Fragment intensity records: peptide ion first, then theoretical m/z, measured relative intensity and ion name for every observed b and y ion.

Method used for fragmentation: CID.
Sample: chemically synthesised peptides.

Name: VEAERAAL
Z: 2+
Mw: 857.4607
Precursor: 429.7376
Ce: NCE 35
msms:
  132.102: 0.030  # y1
  203.139: 0.030  # y2
  229.118: 0.460  # b2
  300.155: 0.060  # b3
  315.682: 0.010  # y6^2+
  328.672: 0.020  # b6^2+
  364.190: 0.240  # b7^2+
  380.203: 0.020  # y7^2+
  559.320: 0.110  # y5
  585.299: 0.020  # b5
  630.357: 1.000  # y6
  656.336: 0.060  # b6
  727.373: 0.180  # b7
  759.400: 0.090  # y7

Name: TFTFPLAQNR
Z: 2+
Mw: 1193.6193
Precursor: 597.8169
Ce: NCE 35
msms:
  249.123: 0.120  # b2
  289.162: 0.020  # y2
  350.171: 0.220  # b3
  417.220: 0.050  # y3
  423.235: 0.060  # y7^2+
  473.759: 0.130  # y8^2+
  488.258: 0.060  # y4
  497.239: 0.090  # b4
  547.293: 0.020  # y9^2+
  698.394: 1.000  # y6
  707.376: 0.020  # b6
  778.413: 0.020  # b7
  845.463: 0.200  # y7
  906.472: 0.010  # b8
  946.510: 0.360  # y8

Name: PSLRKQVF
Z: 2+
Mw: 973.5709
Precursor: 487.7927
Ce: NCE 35
msms:
  166.086: 0.080  # y1
  185.092: 0.040  # b2
  227.642: 0.010  # b4^2+
  265.155: 0.100  # y2
  291.690: 0.010  # b5^2+
  298.176: 0.020  # b3
  355.719: 0.100  # b6^2+
  393.213: 0.030  # y3
  395.750: 0.140  # y6^2+
  405.253: 1.000  # b7^2+
  454.277: 0.090  # b4
  521.308: 0.030  # y4
  582.372: 0.160  # b5
  677.409: 0.030  # y5
  710.431: 0.180  # b6
  790.493: 0.050  # y6
  809.499: 0.040  # b7

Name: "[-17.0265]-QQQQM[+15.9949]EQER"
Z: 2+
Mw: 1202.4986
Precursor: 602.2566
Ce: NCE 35
msms:
  175.119: 0.080  # y1
  240.098: 0.190  # b2
  304.162: 0.450  # y2
  368.156: 0.520  # b3
  418.682: 0.040  # y6^2+
  432.220: 0.570  # y3
  482.711: 0.880  # y7^2+
  496.215: 0.460  # b4
  561.263: 0.870  # y4
  643.250: 0.830  # b5
  708.298: 1.000  # y5
  772.293: 0.450  # b6
  836.357: 0.610  # y6
  900.352: 0.260  # b7
  964.415: 0.030  # y7
  1029.394: 0.340  # b8

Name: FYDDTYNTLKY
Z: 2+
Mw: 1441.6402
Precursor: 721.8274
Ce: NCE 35
msms:
  310.176: 0.279  # y2
  311.139: 0.266  # b2
  423.260: 0.089  # y3
  426.166: 0.165  # b3
  451.735: 0.013  # y7^2+
  509.248: 0.051  # y8^2+
  524.308: 0.152  # y4
  541.193: 0.240  # b4
  566.761: 0.076  # y9^2+
  631.290: 0.494  # b10^2+
  638.351: 0.279  # y5
  642.241: 0.165  # b5
  648.293: 0.228  # y10^2+
  801.414: 0.240  # y6
  805.304: 0.114  # b6
  902.462: 0.240  # y7
  919.347: 0.101  # b7
  1017.489: 0.266  # y8
  1020.395: 0.114  # b8
  1132.516: 1.000  # y9
  1133.479: 0.861  # b9
  1261.573: 0.152  # b10
  1295.579: 0.051  # y10

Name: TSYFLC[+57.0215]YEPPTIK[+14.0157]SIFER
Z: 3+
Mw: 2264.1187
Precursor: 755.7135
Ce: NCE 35
msms:
  282.661: 0.010  # y4^2+
  352.150: 0.040  # b3
  397.232: 0.020  # y6^2+
  453.774: 0.020  # y7^2+
  499.219: 0.060  # b4
  552.824: 0.020  # y9^2+
  601.351: 0.490  # y10^2+
  612.303: 0.090  # b5
  665.872: 0.300  # y11^2+
  747.404: 0.270  # y12^2+
  772.333: 0.020  # b6
  827.419: 1.000  # y13^2+
  883.961: 0.620  # y14^2+
  907.955: 0.020  # b15^2+
  935.397: 0.040  # b7
  957.495: 0.440  # y15^2+
  1039.027: 0.170  # y16^2+
  1046.011: 0.070  # b17^2+
  1064.439: 0.070  # b8
  1201.694: 0.010  # y10

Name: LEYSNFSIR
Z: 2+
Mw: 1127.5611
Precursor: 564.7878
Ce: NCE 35
msms:
  175.119: 0.020  # y1
  243.134: 0.300  # b2
  288.203: 0.030  # y2
  375.235: 0.130  # y3
  406.197: 0.060  # b3
  443.725: 0.150  # y7^2+
  493.229: 0.030  # b4
  508.246: 0.010  # y8^2+
  522.303: 0.090  # y4
  607.272: 0.020  # b5
  636.346: 0.090  # y5
  723.378: 0.230  # y6
  754.341: 0.030  # b6
  886.442: 1.000  # y7
  954.457: 0.020  # b8
  1015.484: 0.030  # y8

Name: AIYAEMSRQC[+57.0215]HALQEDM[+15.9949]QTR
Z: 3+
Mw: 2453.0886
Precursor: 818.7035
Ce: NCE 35
msms:
  276.167: 0.042  # y2
  333.647: 0.028  # y5^2+
  348.192: 0.042  # b3
  404.225: 0.028  # y3
  419.229: 0.028  # b4
  461.726: 0.028  # b8^2+
  518.740: 0.028  # y8^2+
  525.755: 0.056  # b9^2+
  548.271: 0.042  # b5
  551.261: 0.169  # y4
  554.259: 0.056  # y9^2+
  605.771: 0.028  # b10^2+
  622.788: 0.099  # y10^2+
  666.288: 0.155  # y5
  674.300: 0.662  # b11^2+
  679.312: 0.085  # b6
  702.803: 0.211  # y11^2+
  709.819: 1.000  # b12^2+
  766.344: 0.479  # b7
  795.330: 0.366  # y6
  830.390: 0.099  # b14^2+
  844.883: 0.099  # y13^2+
  888.399: 0.127  # y14^2+
  894.911: 0.127  # b15^2+
  922.445: 0.239  # b8
  923.389: 0.380  # y7
  952.425: 0.423  # b16^2+
  953.919: 0.239  # y15^2+
  1018.441: 0.225  # y16^2+
  1025.943: 0.028  # b17^2+
  1036.473: 0.437  # y8
  1050.504: 0.099  # b9
  1053.959: 0.437  # y17^2+
  1089.972: 0.042  # b18^2+
  1107.510: 0.253  # y9
  1135.491: 0.620  # y18^2+
  1140.496: 0.042  # b19^2+
  1210.534: 0.141  # b10
  1244.569: 0.042  # y10
  1347.593: 0.056  # b11
  1418.630: 0.028  # b12

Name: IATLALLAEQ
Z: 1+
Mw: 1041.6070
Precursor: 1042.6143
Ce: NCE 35
msms:
  460.240: 0.020  # y4
  470.297: 0.120  # b5
  573.324: 0.070  # y5
  583.381: 0.330  # b6
  644.361: 0.030  # y6
  696.465: 0.400  # b7
  757.445: 0.110  # y7
  767.503: 0.660  # b8
  858.493: 0.100  # y8
  896.545: 1.000  # b9
  929.530: 0.040  # y9

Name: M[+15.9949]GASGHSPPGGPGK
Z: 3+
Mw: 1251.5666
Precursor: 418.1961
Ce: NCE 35
msms:
  179.608: 0.010  # y4^2+
  204.134: 0.010  # y2
  205.064: 0.250  # b2
  256.645: 0.110  # y6^2+
  276.101: 0.240  # b3
  279.110: 0.250  # b6^2+
  301.187: 0.100  # y3
  305.171: 0.950  # y7^2+
  322.626: 0.540  # b7^2+
  348.687: 0.330  # y8^2+
  358.208: 0.070  # y4
  363.133: 0.070  # b4
  371.153: 0.400  # b8^2+
  445.728: 0.200  # y10^2+
  448.190: 0.040  # b10^2+
  476.701: 0.080  # b11^2+
  489.244: 1.000  # y11^2+
  512.283: 0.540  # y6
  525.227: 0.450  # b12^2+
  553.273: 0.730  # y13^2+
  557.214: 0.130  # b6
  609.336: 0.580  # y7
  644.246: 0.180  # b7
  696.367: 0.170  # y8
  741.298: 0.020  # b8

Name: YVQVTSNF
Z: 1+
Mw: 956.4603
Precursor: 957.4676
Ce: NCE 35
msms:
  367.161: 0.030  # y3
  391.198: 0.510  # b3
  468.209: 0.160  # y4
  490.266: 0.360  # b4
  567.277: 0.280  # y5
  591.314: 0.740  # b5
  678.346: 0.380  # b6
  695.336: 0.610  # y6
  792.389: 1.000  # b7
  794.404: 0.130  # y7